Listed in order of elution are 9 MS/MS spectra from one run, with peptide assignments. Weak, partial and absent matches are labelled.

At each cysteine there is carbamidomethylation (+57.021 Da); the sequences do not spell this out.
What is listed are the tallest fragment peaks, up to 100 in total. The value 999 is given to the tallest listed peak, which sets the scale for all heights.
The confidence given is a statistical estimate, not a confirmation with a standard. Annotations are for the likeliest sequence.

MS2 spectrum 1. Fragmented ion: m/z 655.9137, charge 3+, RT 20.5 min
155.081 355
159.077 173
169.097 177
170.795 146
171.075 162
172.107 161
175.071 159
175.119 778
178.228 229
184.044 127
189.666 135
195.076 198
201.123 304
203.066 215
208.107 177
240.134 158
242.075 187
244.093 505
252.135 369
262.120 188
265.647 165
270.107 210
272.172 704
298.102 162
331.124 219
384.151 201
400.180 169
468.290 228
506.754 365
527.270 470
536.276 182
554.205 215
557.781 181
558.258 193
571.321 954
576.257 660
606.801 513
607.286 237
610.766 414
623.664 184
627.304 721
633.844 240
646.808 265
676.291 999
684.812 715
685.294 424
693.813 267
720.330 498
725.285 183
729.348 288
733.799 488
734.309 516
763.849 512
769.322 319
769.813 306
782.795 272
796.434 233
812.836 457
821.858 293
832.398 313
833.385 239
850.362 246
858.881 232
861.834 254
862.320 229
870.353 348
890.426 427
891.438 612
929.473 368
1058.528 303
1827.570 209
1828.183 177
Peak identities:
y1	175.119
y2	272.172
y5	571.321
y9 2+	576.257
y11 2+	725.285
y12 2+	782.795
y14 2+	861.834
b3	244.093
b4	331.124
y7-H3PO4	796.434
y9-H3PO4 2+	527.270
y10-H3PO4 2+	610.766
y11-H3PO4 2+	676.291
y12-H3PO4 2+	733.799
y13-H3PO4 2+	769.322
y14-H3PO4 2+	812.836
y15-H3PO4 2+	870.353
b5-H2O	384.151
Top candidate: AGDSADMS(ph)PCRS(ph)PTTPR
Confidence: high, 98%
Mods: phosphorylation on S8 and phosphorylation on S12; Formula: C70H118N24O34P2S2; Source protein: Ras-specific guanine nucleotide-releasing factor 2 (Rasgrf2, P70392)

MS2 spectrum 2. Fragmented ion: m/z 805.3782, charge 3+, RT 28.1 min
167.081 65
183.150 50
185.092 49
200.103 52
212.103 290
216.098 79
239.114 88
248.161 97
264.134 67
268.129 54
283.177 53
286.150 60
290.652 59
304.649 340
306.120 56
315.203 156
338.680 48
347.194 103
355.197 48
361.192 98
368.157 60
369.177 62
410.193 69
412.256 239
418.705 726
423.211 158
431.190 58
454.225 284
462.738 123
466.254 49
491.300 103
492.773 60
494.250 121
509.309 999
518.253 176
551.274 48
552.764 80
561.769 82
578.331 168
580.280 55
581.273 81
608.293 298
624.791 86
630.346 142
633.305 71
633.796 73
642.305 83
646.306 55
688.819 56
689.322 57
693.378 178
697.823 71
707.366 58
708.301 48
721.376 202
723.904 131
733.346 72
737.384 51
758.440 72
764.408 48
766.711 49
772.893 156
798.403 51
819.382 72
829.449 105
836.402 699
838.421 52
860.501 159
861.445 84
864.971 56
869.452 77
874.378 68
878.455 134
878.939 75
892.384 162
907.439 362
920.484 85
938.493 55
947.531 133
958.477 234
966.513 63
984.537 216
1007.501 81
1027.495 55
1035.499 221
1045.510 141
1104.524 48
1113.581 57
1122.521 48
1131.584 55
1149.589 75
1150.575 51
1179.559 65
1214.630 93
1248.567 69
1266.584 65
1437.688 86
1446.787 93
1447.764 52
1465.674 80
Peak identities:
y2	248.161
y6	630.346
y7	758.440
y9	984.537
y9 2+	492.773
y10	1113.581
y11	1214.630
b2	239.114
b3	368.157
b6	708.301
y16-H3PO4 2+	869.452
b8-H3PO4	892.384
Top candidate: HTEPNETT(ph)PLTEPEKGPVETK
Confidence: medium, 75%
Alternatives: HTEPNET(ph)TPLTEPEKGPVETK - very low, 10%
Source protein: Isoform 2 of Neural cell adhesion molecule 1 (Ncam1, P13595-2)

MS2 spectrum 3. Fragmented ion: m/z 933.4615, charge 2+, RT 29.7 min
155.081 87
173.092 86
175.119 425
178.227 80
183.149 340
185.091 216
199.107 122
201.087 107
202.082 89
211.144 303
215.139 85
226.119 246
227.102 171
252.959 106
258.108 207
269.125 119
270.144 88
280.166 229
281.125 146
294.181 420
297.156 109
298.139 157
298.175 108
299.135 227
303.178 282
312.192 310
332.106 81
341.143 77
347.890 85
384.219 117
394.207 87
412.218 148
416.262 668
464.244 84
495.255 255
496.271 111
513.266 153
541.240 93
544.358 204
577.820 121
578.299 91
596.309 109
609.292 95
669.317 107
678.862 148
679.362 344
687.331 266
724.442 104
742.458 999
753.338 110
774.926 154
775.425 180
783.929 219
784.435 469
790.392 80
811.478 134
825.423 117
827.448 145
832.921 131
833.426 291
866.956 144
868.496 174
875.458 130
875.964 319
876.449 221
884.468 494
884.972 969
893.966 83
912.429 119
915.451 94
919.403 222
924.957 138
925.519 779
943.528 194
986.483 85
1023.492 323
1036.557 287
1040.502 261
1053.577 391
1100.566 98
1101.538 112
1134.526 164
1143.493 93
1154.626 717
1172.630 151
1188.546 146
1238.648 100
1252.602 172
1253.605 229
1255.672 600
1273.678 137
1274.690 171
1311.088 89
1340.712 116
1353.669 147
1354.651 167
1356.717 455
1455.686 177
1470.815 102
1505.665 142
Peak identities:
y1	175.119
y2	303.178
y3	416.262
y4	544.358
y6	742.458
y9	1023.492
y11	1252.602
y12	1353.669
y15 2+	832.921
y16 2+	876.449
b3	202.082
b4	299.135
b5	412.218
b6	513.266
y6-H2O	724.442
y7-H3PO4	811.478
y8-H3PO4	868.496
y9-H3PO4	925.519
y10-H3PO4	1053.577
y10-NH3	1134.526
y11-H3PO4	1154.626
y11-H3PO4 2+	577.820
y12-H3PO4	1255.672
y13-H3PO4	1356.717
y13-H3PO4 2+	678.862
y15-H3PO4 2+	783.929
y16-H3PO4 2+	827.448
b4-H2O	281.125
b5-H2O	394.207
b6-H2O	495.255
b7-H2O	596.309
prec-H3PO4 2+	884.468
prec-NH3 2+	924.957
internal PL-CO	183.149
internal SP	185.091
internal PT	199.107
internal PL	211.144
internal LT	215.139
internal SPL-H2O	280.166
internal PLT-H2O	294.181
internal SPL	298.175
internal PLT	312.192
prec-H3PO4 2+ M+1	884.972
y11 M+1	1253.605
Top candidate: GGSPLTTTQGGS(ph)PTKLQR
Confidence: high, 99%
Mods: phosphorylation on S12; Formula: C74H129N24O30P; Source protein: Catenin delta-2 (Ctnnd2, O35927)

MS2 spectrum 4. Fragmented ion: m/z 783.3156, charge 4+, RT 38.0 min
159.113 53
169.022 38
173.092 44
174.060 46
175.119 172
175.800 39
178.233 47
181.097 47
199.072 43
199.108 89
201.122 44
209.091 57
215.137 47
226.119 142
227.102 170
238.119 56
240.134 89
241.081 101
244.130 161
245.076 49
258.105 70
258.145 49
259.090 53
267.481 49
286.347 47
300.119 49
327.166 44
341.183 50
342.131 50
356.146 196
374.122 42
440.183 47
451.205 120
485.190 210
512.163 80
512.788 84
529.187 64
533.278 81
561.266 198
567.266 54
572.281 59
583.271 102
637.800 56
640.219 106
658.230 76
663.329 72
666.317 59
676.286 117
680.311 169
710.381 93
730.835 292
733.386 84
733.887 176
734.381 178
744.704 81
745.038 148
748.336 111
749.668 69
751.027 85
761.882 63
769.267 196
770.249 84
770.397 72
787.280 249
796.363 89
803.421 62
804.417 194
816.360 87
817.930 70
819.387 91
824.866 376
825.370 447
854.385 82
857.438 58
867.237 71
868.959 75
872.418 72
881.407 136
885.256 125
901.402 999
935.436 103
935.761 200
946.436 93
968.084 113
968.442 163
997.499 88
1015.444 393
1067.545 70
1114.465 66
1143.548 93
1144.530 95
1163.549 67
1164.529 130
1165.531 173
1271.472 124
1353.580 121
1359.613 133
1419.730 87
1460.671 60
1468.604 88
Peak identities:
y1	175.119
y4	561.266
y5	676.286
y7	901.402
y7 2+	451.205
y8	1015.444
y9	1143.548
y9 2+	572.281
y11	1359.613
y11 2+	680.311
y12	1460.671
y12 2+	730.835
y13 2+	796.363
y14 2+	824.866
y15 2+	881.407
b7	885.256
y14-NH3 2+	816.360
b2-H3PO4	199.072
b6-H3PO4	658.230
b7-H3PO4	787.280
b7-H2O	867.237
b11-H3PO4	1271.472
internal EPE	356.146
internal EPEE	485.190
y14 2+ M+1	825.370
Top candidate: ES(ph)ESDQEPEEEIGMTSEKNPQDEQER
Confidence: low, 55%
Alternatives: ESES(ph)DQEPEEEIGMTSEKNPQDEQER - low, 45%
Source protein: Isoform 3 of Ankyrin-2 (Ank2, Q8C8R3-3)

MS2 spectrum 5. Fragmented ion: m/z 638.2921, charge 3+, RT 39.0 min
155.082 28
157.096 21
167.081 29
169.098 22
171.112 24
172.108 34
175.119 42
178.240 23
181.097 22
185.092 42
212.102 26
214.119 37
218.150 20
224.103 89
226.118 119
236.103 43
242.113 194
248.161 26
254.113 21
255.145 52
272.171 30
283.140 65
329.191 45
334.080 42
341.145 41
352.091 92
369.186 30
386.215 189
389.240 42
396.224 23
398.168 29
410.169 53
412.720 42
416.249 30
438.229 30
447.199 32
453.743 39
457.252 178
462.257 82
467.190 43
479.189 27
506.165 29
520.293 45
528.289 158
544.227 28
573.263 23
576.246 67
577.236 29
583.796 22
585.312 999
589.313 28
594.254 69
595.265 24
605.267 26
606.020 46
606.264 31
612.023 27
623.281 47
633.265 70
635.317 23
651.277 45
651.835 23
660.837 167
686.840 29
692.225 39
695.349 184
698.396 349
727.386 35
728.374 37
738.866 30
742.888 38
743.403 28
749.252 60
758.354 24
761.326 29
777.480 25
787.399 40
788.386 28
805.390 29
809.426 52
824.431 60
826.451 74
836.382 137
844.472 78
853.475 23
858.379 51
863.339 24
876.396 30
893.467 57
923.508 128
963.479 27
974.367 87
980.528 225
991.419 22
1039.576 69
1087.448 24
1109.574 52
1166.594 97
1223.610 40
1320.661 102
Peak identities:
y1	175.119
y2	272.171
y3	329.191
y4	386.215
y5	457.252
y6	528.289
y7	585.312
y8	698.396
y9	826.451
y10	923.508
y10 2+	462.257
y11	980.528
y12	1109.574
y13	1166.594
y13 2+	583.796
y14	1223.610
y15	1320.661
y15 2+	660.837
y18 2+	836.382
b2	242.113
y2-NH3	255.145
y4-NH3	369.186
y9-NH3	809.426
y10-NH3 2+	453.743
y15-H2O 2+	651.835
y16-H3PO4 2+	695.349
y17-H3PO4 2+	738.866
y18-H3PO4 2+	787.399
b2-H2O	224.103
a2	214.119
internal PG	155.082
internal PS-CO	157.096
internal PS-H2O	167.081
internal LG	171.112
internal PS	185.092
internal PGG	212.102
internal QP	226.118
internal GPQ	283.140
internal PSS(ph)-H2O	334.080
internal PGGE	341.145
internal PSS(ph)	352.091
internal GPQL	396.224
internal PGGEG	398.168
internal PSS(ph)PG	506.165
Top candidate: (ac)-AQPSS(ph)PGGEGPQLGAAGGPR
Confidence: fairly high, 90%
Alternatives: (ac)-AQPS(ph)SPGGEGPQLGAAGGPR - very low, 10%
Mods: acetylation on the N-terminus and phosphorylation on S5; Formula: C76H122N25O31P; Source protein: Spire type actin nucleation factor 1 (Spire1, A0A5H1ZRL1)

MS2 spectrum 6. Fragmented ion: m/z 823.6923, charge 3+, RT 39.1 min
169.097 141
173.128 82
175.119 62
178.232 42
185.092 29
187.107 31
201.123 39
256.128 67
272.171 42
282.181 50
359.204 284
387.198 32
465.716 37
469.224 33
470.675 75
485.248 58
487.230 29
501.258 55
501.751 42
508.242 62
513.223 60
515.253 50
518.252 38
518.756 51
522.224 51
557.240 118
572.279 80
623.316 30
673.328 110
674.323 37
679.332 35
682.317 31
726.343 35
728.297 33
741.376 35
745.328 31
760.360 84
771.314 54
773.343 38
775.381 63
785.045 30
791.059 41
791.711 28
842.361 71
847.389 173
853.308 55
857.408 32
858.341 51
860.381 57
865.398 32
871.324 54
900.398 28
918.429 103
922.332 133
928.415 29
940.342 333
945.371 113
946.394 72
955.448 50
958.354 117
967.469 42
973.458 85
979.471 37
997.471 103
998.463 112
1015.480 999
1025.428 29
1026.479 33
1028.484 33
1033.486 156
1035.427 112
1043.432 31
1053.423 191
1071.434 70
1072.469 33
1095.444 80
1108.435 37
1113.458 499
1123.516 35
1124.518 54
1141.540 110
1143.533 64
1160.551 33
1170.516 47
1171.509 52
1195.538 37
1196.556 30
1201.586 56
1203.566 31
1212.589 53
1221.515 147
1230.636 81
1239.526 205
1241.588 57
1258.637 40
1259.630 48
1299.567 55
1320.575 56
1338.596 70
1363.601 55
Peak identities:
y1	175.119
y3	359.204
y7	771.314
y8	858.341
y9	945.371
y11	1113.458
y11 2+	557.240
y13	1299.567
b3	387.198
b7	871.324
b8	958.354
b9	1071.434
b10	1170.516
b17 2+	900.398
y5-H3PO4	485.248
y6-H3PO4	572.279
y7-H3PO4	673.328
y8-H3PO4	760.360
y9-H3PO4	847.389
y10-H3PO4	918.429
y11-H3PO4	1015.480
y11-H2O	1095.444
y11-H3PO4 2+	508.242
y13-H3PO4	1201.586
b7-H3PO4	773.343
b7-H2O	853.308
b8-H3PO4	860.381
b8-H2O	940.342
b8-H2O 2+	470.675
b9-H3PO4	973.458
b9-H2O	1053.423
b9-H3PO4 2+	487.230
b11-H2O	1239.526
b12-H3PO4	1258.637
b12-H2O	1338.596
internal PA	169.097
internal SI-CO	173.128
internal PS	185.092
internal VS	187.107
internal SI	201.123
internal PAS	256.128
b10 M+1	1171.509
b12-H3PO4 M+1	1259.630
Top candidate: ETRTS(ph)SESIVSVPASSTSGS(ph)PSR
Confidence: low, 45%
Alternatives: ETRT(ph)SSESIVSVPASSTSGS(ph)PSR - very low, 30%; ETRTSS(ph)ESIVSVPASSTSGS(ph)PSR - very low, 10%; ET(ph)RTSSESIVSVPASSTSGS(ph)PSR - very low, 5%
Source protein: Actin-binding LIM protein 2 (Ablim2, Q8BL65)

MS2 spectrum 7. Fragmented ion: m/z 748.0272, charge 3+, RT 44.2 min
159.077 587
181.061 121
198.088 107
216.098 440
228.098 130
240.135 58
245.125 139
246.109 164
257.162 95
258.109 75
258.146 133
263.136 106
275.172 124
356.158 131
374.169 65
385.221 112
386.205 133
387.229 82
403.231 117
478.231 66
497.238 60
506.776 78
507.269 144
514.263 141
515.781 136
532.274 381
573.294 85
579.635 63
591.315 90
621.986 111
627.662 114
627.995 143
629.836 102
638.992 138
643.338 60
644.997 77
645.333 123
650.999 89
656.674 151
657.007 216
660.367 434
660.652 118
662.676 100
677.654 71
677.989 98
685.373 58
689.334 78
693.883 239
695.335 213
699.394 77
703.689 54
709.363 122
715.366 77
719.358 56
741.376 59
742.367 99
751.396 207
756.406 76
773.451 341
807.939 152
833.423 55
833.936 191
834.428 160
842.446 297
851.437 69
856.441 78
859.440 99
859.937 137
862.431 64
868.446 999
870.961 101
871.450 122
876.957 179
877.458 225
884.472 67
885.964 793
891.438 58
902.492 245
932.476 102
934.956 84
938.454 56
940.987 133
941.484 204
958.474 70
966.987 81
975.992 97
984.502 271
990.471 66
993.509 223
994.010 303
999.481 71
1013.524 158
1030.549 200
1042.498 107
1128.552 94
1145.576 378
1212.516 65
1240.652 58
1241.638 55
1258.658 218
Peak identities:
y2	275.172
y3	403.231
y4	532.274
y5	660.367
y6	773.451
y6 2+	387.229
y7	902.492
y8	1030.549
y8 2+	515.781
y9	1145.576
y9 2+	573.294
y10	1258.658
y10 2+	629.836
y11 2+	693.883
y12 2+	751.396
y13 2+	807.939
y14 2+	891.438
y15 2+	934.956
y17 2+	1042.498
y17 3+	695.335
b2	159.077
b3	246.109
b4	374.169
b11	1212.516
y2-H2O	257.162
y2-NH3	258.146
y3-H2O	385.221
y3-NH3	386.205
y4-H2O	514.263
y5-NH3	643.338
y8-NH3	1013.524
y8-H2O 2+	506.776
y8-NH3 2+	507.269
y9-NH3	1128.552
y10-H2O	1240.652
y10-NH3	1241.638
y11-NH3 2+	685.373
y14-H3PO4 2+	842.446
y15-H3PO4 2+	885.964
y16-NH3 2+	990.471
y17-H3PO4 2+	993.509
b3-H2O	228.098
b4-H2O	356.158
prec-H3PO4 3+	715.366
internal SQ-H2O	198.088
internal SQ	216.098
internal QE	258.109
y17-H3PO4 2+ M+1	994.010
Top candidate: SASQSS(ph)LDKLDQELKEQQK
Confidence: high, 98%
Mods: phosphorylation on S6; Formula: C89H153N26O39P; Source protein: C-Jun-amino-terminal kinase-interacting protein 4 (Spag9, Q58A65)

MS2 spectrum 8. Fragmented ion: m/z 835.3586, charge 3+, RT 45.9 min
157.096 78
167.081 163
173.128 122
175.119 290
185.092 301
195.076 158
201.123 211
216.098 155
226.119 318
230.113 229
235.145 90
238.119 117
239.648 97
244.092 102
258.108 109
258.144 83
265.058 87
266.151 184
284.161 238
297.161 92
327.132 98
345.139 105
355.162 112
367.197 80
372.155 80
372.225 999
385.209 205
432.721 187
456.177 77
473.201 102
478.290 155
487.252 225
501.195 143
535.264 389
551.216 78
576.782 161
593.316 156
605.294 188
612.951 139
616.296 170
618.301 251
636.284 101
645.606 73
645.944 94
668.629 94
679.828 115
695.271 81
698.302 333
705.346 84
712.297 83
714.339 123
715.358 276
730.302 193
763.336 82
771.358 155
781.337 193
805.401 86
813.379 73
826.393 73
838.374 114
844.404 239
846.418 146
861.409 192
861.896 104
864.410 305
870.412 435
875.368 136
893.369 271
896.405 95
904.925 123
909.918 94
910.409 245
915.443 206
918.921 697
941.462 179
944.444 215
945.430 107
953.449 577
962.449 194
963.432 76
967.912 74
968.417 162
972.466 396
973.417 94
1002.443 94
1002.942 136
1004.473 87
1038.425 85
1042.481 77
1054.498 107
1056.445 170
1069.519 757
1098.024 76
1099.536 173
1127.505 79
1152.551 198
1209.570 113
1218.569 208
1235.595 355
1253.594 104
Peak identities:
y1	175.119
y3	478.290
y3 2+	239.648
y4	593.316
y4 2+	297.161
y7 2+	432.721
y11 2+	679.828
y12 2+	763.336
b2	201.123
y7-H2O	846.418
y8-NH3	962.449
y12-H3PO4 2+	714.339
y13-H3PO4 2+	771.358
y15-H3PO4 2+	870.412
y17-H2O 2+	1002.443
y17-NH3 2+	1002.942
b3-H2O	284.161
b4-H3PO4	385.209
b19-H3PO4 2+	1038.425
a2	173.128
Top candidate: LSTT(ph)PSPTNS(ph)LHEDGVDDFRR
Confidence: low, 40%
Alternatives: LSTTPS(ph)PTNS(ph)LHEDGVDDFRR - low, 40%; LST(ph)TPSPTNS(ph)LHEDGVDDFRR - very low, 15%
Source protein: TOX high mobility group box family member 4 (Tox4, Q8BU11)

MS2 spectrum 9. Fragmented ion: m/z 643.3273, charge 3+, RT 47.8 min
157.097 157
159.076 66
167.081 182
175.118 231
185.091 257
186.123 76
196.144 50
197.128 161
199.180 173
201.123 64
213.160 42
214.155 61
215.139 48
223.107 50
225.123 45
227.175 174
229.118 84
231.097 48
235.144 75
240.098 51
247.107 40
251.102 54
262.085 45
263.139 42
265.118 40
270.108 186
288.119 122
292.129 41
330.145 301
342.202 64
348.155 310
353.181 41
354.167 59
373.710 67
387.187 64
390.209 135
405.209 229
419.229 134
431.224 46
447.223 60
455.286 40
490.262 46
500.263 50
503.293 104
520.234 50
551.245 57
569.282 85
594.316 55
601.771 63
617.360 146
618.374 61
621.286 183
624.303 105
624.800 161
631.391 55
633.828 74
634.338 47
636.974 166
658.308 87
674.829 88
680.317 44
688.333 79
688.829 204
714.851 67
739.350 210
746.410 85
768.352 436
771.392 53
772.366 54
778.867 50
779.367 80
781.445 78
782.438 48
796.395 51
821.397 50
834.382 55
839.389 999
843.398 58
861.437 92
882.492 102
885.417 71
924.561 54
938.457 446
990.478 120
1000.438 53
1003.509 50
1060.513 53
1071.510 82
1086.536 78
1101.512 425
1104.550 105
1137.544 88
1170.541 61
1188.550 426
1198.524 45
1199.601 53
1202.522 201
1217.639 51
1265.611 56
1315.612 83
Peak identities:
y6	617.360
y9	1000.438
y10 2+	551.245
y11	1202.522
y11 2+	601.771
y12	1315.612
y12 2+	658.308
y13 2+	714.851
y14 2+	771.392
b2	159.076
b3	288.119
b4	387.187
y10-H3PO4	1003.509
y11-H3PO4	1104.550
y12-H3PO4	1217.639
b3-H2O	270.108
Top candidate: GTEVIIITTDTS(ph)PSGTKK
Confidence: medium, 70%
Alternatives: GTEVIIITTDT(ph)SPSGTKK - very low, 15%
Source protein: Ankyrin repeat domain 34A (Ankrd34a, B2RW11)

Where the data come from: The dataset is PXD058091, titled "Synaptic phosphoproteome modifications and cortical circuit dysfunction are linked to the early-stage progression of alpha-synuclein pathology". In terms of species, the sample is from Mus musculus. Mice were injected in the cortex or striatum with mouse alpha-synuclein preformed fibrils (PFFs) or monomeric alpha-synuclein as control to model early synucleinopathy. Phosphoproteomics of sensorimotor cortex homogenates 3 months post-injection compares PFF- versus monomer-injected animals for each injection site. Conditions of this sample: strain: C57; material: sensorimotor cortex homogenate; treatment: alpha-synuclein preformed fibrils; time: 3 months post-injection; extract: phosphopeptide enrichment (PolyMAC). The protease used was trypsin. Setup: Orbitrap Fusion Lumos, HCD.